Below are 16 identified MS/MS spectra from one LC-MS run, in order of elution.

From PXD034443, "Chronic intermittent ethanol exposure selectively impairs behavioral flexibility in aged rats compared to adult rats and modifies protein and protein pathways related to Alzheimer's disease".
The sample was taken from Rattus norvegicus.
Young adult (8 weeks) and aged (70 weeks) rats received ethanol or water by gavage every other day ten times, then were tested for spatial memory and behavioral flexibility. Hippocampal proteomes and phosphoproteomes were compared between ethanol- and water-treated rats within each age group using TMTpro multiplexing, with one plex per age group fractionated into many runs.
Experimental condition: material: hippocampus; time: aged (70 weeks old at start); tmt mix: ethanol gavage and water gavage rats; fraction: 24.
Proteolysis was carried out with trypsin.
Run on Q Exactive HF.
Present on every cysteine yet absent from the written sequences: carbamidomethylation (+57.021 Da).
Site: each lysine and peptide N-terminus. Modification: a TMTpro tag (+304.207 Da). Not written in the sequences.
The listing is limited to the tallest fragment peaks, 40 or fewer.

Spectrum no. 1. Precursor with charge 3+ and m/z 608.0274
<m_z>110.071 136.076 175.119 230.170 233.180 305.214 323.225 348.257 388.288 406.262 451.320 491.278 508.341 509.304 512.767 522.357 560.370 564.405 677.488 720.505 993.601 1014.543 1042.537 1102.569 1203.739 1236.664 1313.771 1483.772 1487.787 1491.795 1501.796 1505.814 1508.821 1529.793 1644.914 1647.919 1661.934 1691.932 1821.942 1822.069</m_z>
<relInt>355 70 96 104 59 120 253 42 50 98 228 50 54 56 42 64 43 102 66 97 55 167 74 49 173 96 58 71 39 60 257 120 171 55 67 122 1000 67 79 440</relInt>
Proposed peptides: {"GEQPISADLKR": "very likely, 90%"}
Modified residues: only the fixed ones
Fragment matches: {"y1": 175.119, "whole tag": 305.214, "b2": 491.278, "y3": 720.505, "y6": 993.601, "b8": 1102.569, "y8": 1203.739, "parent": 1822.069}

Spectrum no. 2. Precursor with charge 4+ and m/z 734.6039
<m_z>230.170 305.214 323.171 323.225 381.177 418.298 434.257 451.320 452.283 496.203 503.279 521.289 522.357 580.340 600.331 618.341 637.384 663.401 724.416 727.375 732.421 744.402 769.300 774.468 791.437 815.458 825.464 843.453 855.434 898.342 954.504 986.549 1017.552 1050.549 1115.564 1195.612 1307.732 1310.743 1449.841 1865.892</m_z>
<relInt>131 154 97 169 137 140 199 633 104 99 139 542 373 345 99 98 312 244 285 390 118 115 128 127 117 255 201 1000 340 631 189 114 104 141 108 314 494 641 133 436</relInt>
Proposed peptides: {"ESPPQPPADDGSEEPGSETSDAK": "near certain, 99%"}
Modified residues: only the fixed ones
Fragment matches: {"whole tag": 305.214, "internal-PPQ": 323.171, "internal-PPAD": 381.177, "b1": 434.257, "y1": 451.320, "internal-PPADD": 496.203, "b2-H2O": 503.279, "b2": 521.289, "y2": 522.357, "b3-H2O": 600.331, "b3": 618.341, "y3": 637.384, "y4": 724.416, "a5": 815.458, "y5": 825.464, "b5": 843.453, "y6": 954.504, "y9": 1195.612}

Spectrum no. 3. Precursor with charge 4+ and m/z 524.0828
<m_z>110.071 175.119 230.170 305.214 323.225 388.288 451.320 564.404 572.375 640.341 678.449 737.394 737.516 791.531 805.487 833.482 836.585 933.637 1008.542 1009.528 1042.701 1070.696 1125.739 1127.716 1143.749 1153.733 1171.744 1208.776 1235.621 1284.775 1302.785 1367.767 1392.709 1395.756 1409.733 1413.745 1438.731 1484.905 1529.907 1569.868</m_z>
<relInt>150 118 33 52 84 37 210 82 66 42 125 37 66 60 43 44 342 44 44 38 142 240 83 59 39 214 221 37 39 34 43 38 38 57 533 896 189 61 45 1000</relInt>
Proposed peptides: {"KVPHTMLNLK": "near certain, 99%"}
Modified residues: only the fixed ones
Fragment matches: {"immonium H": 110.071, "whole tag": 305.214, "y1": 451.320, "y2": 564.404, "y3": 678.449, "b1": 737.516, "y4": 791.531, "b2": 836.585, "b3": 933.637, "a4": 1042.701, "b4": 1070.696, "a5": 1143.749, "b5-H2O": 1153.733, "b5": 1171.744, "b6-H2O": 1284.775, "b6": 1302.785, "b8": 1529.907}

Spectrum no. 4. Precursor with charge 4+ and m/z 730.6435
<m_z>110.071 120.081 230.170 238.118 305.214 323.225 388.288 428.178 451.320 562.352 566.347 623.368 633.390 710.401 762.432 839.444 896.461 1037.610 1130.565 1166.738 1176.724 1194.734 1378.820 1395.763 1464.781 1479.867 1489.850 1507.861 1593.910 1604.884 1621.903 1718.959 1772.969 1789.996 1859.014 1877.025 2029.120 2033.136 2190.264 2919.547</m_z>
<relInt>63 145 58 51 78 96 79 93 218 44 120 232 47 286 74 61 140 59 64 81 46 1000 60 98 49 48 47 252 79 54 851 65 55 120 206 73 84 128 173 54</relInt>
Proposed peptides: {"GISAEKPSENPASFGESGDK": "near certain, 99%"}
Modified residues: only the fixed ones
Fragment matches: {"immonium F": 120.081, "whole tag": 305.214, "internal-PSEN": 428.178, "y1": 451.320, "b3": 562.352, "y2": 566.347, "y3": 623.368, "b4": 633.390, "y4": 710.401, "b5": 762.432, "y5": 839.444, "y6": 896.461, "y8": 1130.565, "a6": 1166.738, "b6-H2O": 1176.724, "b6": 1194.734, "b8": 1378.820, "a9": 1479.867, "b9-H2O": 1489.850, "b9": 1507.861, "a10": 1593.910, "b10-NH3": 1604.884, "b10": 1621.903, "b11": 1718.959, "b12-NH3": 1772.969, "b12": 1789.996, "b13-H2O": 1859.014, "b13": 1877.025, "parent": 2919.547}

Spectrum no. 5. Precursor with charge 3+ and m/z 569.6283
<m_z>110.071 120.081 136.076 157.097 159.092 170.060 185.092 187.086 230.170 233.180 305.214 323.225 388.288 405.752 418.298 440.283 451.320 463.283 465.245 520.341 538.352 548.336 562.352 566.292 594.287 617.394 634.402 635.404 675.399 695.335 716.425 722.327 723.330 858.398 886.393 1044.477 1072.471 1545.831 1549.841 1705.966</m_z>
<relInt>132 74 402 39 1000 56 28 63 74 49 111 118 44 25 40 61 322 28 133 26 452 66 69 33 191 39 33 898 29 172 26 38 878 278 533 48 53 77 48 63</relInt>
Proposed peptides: {"CEEYWPSK": "near certain, 99%"}
Modified residues: only the fixed ones
Fragment matches: {"immonium Y": 136.076, "internal-PS-CO": 157.097, "immonium W": 159.092, "internal-PS": 185.092, "whole tag": 305.214, "y1": 451.320, "b1": 465.245, "y2-H2O": 520.341, "y2": 538.352, "a2": 566.292, "b2": 594.287, "y3-H2O": 617.394, "y3": 635.404, "a3": 695.335, "b3": 723.330, "a4": 858.398, "b4": 886.393, "a5": 1044.477, "b5": 1072.471}

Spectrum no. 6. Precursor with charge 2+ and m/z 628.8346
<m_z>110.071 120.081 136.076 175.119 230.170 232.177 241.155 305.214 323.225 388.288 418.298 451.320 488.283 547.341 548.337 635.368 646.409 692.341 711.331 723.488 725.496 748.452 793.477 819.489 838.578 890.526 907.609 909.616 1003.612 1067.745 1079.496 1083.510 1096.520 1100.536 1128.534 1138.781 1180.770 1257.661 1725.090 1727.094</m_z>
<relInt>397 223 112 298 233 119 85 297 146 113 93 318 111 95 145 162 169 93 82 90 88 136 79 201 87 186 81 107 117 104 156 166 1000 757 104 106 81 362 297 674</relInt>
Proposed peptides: {"IEVFCER": "very likely, 90%"}
Modified residues: only the fixed ones
Fragment matches: {"immonium F": 120.081, "y1": 175.119, "whole tag": 305.214, "b1": 418.298, "b2": 547.341, "b3": 646.409, "b4": 793.477}

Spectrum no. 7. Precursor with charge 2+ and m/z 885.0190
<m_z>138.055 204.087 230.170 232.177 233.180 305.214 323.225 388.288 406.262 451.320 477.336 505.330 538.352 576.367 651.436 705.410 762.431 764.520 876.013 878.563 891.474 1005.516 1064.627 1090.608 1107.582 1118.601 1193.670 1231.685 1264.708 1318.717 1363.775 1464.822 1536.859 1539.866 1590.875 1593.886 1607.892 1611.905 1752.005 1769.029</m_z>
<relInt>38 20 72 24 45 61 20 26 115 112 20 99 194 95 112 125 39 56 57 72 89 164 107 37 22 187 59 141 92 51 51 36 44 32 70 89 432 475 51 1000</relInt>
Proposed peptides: {"TVAEGENLLSK": "near certain, 99%"}
Modified residues: only the fixed ones
Fragment matches: {"whole tag": 305.214, "b1": 406.262, "y1": 451.320, "a2": 477.336, "b2": 505.330, "y2": 538.352, "b3": 576.367, "y3": 651.436, "b4": 705.410, "b5": 762.431, "y4": 764.520, "parent-H2O 2+": 876.013, "y5": 878.563, "b6": 891.474, "b7": 1005.516, "y7": 1064.627, "a8": 1090.608, "b8": 1118.601, "y8": 1193.670, "b9": 1231.685, "y9": 1264.708, "b10": 1318.717, "y10": 1363.775, "parent": 1769.029}

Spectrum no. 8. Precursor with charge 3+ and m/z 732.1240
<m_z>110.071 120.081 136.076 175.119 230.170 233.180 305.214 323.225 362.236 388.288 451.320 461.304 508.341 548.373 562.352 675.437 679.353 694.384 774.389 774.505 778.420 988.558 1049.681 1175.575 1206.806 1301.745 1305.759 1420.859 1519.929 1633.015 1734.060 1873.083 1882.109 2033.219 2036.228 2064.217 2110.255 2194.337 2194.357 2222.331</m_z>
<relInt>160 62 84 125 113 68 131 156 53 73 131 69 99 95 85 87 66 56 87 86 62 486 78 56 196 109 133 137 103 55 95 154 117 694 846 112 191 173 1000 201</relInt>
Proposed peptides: {"GVTIVKPIVYGNVAR": "near certain, 99%"}
Modified residues: only the fixed ones
Fragment matches: {"immonium Y": 136.076, "y1": 175.119, "whole tag": 305.214, "b1": 362.236, "b2": 461.304, "b3": 562.352, "b4": 675.437, "y6": 679.353, "b5": 774.505, "y7": 778.420, "y9": 988.558, "b6": 1206.806, "y10": 1420.859, "y11": 1519.929, "y12": 1633.015, "y13": 1734.060, "parent": 2194.357}

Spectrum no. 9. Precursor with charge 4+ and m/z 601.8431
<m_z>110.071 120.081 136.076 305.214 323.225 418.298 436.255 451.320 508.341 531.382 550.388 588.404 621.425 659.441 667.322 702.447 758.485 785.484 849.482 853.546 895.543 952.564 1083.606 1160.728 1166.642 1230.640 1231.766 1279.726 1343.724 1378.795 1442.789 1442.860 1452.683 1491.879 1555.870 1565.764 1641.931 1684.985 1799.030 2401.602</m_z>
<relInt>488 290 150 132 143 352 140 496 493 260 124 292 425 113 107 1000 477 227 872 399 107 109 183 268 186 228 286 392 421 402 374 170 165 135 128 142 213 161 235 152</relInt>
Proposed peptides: {"LLGNM[+15.9949]IVIM[+15.9949]MGHHLGK": "very likely, 90%", "LLGNM[+15.9949]IVIMM[+15.9949]GHHLGK": "long shot, 10%"}
The doubt is over which residue is modified.
Modified residues: oxidation on M5 and oxidation on M9
Fragment matches (first sequence): {"immonium H": 110.071, "whole tag": 305.214, "b1": 418.298, "y1": 451.320, "y2": 508.341, "b2": 531.382, "b3": 588.404, "y3": 621.425, "b4": 702.447, "y4": 758.485, "b5-CH4SO": 785.484, "b5": 849.482, "y5": 895.543, "y6": 952.564, "y7": 1083.606, "y8-CH4SO": 1166.642, "y8": 1230.640, "y9-CH4SO": 1279.726, "y9": 1343.724, "y10-CH4SO": 1378.795, "y10": 1442.789, "y11-CH4SO": 1491.879, "y11": 1555.870}

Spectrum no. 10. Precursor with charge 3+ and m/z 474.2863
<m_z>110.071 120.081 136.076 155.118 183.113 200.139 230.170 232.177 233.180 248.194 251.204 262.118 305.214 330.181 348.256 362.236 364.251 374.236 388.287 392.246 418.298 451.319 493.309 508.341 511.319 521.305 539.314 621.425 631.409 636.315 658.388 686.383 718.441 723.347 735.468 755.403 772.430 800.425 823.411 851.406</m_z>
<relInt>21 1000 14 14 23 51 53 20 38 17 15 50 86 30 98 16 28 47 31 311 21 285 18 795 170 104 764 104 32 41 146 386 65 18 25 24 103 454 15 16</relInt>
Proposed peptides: {"SFFNLGK": "near certain, 99%"}
Modified residues: only the fixed ones
Fragment matches: {"immonium F": 120.081, "internal-FN": 262.118, "whole tag": 305.214, "a1": 364.251, "b1": 392.246, "y1": 451.319, "y2": 508.341, "a2": 511.319, "b2-H2O": 521.305, "b2": 539.314, "y3": 621.425, "a3": 658.388, "b3": 686.383, "y4-NH3": 718.441, "y4": 735.468, "a4": 772.430, "b4": 800.425}

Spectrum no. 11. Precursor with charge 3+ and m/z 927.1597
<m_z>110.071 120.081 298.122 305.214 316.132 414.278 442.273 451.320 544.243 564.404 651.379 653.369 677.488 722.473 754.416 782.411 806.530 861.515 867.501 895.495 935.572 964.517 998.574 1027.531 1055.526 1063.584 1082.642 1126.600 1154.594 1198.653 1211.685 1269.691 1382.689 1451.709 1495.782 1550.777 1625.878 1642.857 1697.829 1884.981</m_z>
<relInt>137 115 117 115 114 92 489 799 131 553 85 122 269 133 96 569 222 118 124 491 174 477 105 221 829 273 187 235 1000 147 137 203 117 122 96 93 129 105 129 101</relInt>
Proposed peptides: {"HPNEICVPMSVEFEELLK": "near certain, 99%"}
Modified residues: only the fixed ones
Fragment matches: {"immonium H": 110.071, "immonium F": 120.081, "internal-PMS-H2O": 298.122, "whole tag": 305.214, "internal-PMS": 316.132, "a1": 414.278, "b1": 442.273, "y1": 451.320, "internal-PMSVE": 544.243, "y2": 564.404, "b3": 653.369, "y3": 677.488, "a4": 754.416, "b4": 782.411, "y4": 806.530, "a5": 867.501, "b5": 895.495, "y5": 935.572, "a6": 1027.531, "b6": 1055.526, "y6": 1082.642, "a7": 1126.600, "b7": 1154.594, "y7": 1211.685, "b9": 1382.689, "b10-H2O": 1451.709, "b11-H2O": 1550.777, "y11": 1625.878, "b12": 1697.829, "y13": 1884.981}

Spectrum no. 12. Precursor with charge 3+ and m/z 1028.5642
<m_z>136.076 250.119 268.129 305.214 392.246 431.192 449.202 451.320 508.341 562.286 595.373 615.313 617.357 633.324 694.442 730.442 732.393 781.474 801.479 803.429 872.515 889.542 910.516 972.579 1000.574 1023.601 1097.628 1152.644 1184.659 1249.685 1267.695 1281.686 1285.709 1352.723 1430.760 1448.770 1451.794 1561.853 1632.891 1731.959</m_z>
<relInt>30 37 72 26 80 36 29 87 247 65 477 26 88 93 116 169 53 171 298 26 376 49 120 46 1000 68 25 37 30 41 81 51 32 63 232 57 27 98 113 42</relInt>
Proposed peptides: {"SPQLAAQPSTYLAVAEELESVSGK": "near certain, 99%"}
Modified residues: only the fixed ones
Fragment matches: {"immonium Y": 136.076, "whole tag": 305.214, "b1": 392.246, "internal-PSTY": 449.202, "y1": 451.320, "y2": 508.341, "internal-PSTYL": 562.286, "y3": 595.373, "b3": 617.357, "internal-PSTYLA": 633.324, "y4": 694.442, "b4": 730.442, "y5": 781.474, "b5": 801.479, "b6": 872.515, "y6": 910.516, "a7": 972.579, "b7": 1000.574, "y7": 1023.601, "b8": 1097.628, "y8": 1152.644, "b9": 1184.659, "b10-H2O": 1267.695, "y9": 1281.686, "b10": 1285.709, "y10": 1352.723, "b11-H2O": 1430.760, "b11": 1448.770, "y11": 1451.794, "b12": 1561.853, "b13": 1632.891, "b14": 1731.959}

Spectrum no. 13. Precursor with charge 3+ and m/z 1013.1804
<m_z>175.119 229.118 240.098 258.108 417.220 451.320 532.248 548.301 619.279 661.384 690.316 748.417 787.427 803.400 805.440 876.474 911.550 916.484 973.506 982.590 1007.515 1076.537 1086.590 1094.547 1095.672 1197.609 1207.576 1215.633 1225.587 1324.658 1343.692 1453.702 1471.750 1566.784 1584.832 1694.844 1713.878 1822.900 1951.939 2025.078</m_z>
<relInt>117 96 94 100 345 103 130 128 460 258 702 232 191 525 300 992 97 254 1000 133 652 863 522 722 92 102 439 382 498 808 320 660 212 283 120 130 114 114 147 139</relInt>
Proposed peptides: {"QDLSGAMSMVELQQELGLLASDNQR": "near certain, 99%"}
Modified residues: only the fixed ones
Fragment matches: {"y1": 175.119, "internal-DL": 229.118, "internal-QE-H2O": 240.098, "internal-QE": 258.108, "y3": 417.220, "y4": 532.248, "b2": 548.301, "y5": 619.279, "b3": 661.384, "y6": 690.316, "b4": 748.417, "b5-H2O": 787.427, "y7": 803.400, "b5": 805.440, "b6": 876.474, "y8": 916.484, "y9": 973.506, "b7": 1007.515, "b8-H2O": 1076.537, "y10": 1086.590, "b8": 1094.547, "b9-H2O": 1207.576, "y11": 1215.633, "b9": 1225.587, "b10": 1324.658, "y12": 1343.692, "b11": 1453.702, "y13": 1471.750, "b12": 1566.784, "y14": 1584.832, "b13": 1694.844, "y15": 1713.878, "b14": 1822.900, "b15": 1951.939}

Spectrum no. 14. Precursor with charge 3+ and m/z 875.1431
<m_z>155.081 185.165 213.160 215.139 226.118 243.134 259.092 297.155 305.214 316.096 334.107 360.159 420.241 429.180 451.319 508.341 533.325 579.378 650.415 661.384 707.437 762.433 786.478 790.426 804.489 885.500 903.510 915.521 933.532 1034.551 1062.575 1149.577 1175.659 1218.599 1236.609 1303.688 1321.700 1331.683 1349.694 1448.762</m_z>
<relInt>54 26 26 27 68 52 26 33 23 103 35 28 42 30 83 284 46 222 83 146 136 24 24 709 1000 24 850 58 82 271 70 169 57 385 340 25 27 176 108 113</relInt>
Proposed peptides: {"DLQEIMDSLVLEEPGAAGK": "near certain, 99%"}
Modified residues: only the fixed ones
Fragment matches: {"internal-PG": 155.081, "internal-LV-CO": 185.165, "internal-LV": 213.160, "internal-EI-CO": 215.139, "internal-PGA": 226.118, "internal-EI": 243.134, "internal-EE": 259.092, "internal-PGAA": 297.155, "whole tag": 305.214, "internal-MDS-H2O": 316.096, "internal-MDS": 334.107, "internal-IMD": 360.159, "b1": 420.241, "y1": 451.319, "y2": 508.341, "b2": 533.325, "y3": 579.378, "y4": 650.415, "b3": 661.384, "y5": 707.437, "a4": 762.433, "b4": 790.426, "y6": 804.489, "b5-H2O": 885.500, "b5": 903.510, "y7-H2O": 915.521, "y7": 933.532, "b6": 1034.551, "y8": 1062.575, "b7": 1149.577, "y9": 1175.659, "b8-H2O": 1218.599, "b8": 1236.609, "a9": 1321.700, "b9-H2O": 1331.683, "b9": 1349.694, "b10": 1448.762}

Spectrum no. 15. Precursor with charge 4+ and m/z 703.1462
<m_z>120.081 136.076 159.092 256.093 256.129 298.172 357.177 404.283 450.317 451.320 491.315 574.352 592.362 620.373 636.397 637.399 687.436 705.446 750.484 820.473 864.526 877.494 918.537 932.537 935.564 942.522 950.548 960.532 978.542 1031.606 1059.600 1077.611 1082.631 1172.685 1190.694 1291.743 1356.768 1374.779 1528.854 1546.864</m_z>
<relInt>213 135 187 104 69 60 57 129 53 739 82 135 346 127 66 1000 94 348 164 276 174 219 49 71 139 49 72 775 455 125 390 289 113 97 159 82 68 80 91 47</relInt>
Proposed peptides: {"VSTIDGTVITTATYFANLWK": "near certain, 99%"}
Modified residues: only the fixed ones
Fragment matches: {"immonium F": 120.081, "immonium Y": 136.076, "immonium W": 159.092, "b1": 404.283, "y1": 451.320, "b2": 491.315, "b3-H2O": 574.352, "b3": 592.362, "y2-NH3": 620.373, "y2": 637.399, "b4-H2O": 687.436, "b4": 705.446, "y3": 750.484, "b5": 820.473, "y4": 864.526, "b6": 877.494, "y5-NH3": 918.537, "y5": 935.564, "a7": 950.548, "b7-H2O": 960.532, "b7": 978.542, "b8-H2O": 1059.600, "b8": 1077.611, "y6": 1082.631, "b9-H2O": 1172.685, "b9": 1190.694, "b10": 1291.743, "b11-H2O": 1374.779, "b13-H2O": 1546.864}

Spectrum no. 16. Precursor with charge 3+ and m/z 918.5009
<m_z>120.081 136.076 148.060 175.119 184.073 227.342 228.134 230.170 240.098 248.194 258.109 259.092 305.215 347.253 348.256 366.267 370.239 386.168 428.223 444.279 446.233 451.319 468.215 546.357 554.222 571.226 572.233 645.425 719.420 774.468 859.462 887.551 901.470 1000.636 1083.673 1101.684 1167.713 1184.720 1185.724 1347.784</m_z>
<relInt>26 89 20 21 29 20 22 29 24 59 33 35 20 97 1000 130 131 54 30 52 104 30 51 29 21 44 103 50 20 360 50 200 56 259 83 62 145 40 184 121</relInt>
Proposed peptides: {"QIVEILTTYASAVGIGTTQVQQE": "very likely, 90%"}
Modified residues: only the fixed ones
Fragment matches: {"immonium Y": 136.076, "y1": 148.060, "internal-QV": 228.134, "y2-H2O": 258.109, "y2-NH3": 259.092, "whole tag": 305.215, "y3-H2O": 386.168, "b2": 546.357, "b3": 645.425, "b4": 774.468, "b5": 887.551, "b6": 1000.636, "b7-H2O": 1083.673, "b7": 1101.684, "b8-H2O": 1184.720, "b9-H2O": 1347.784}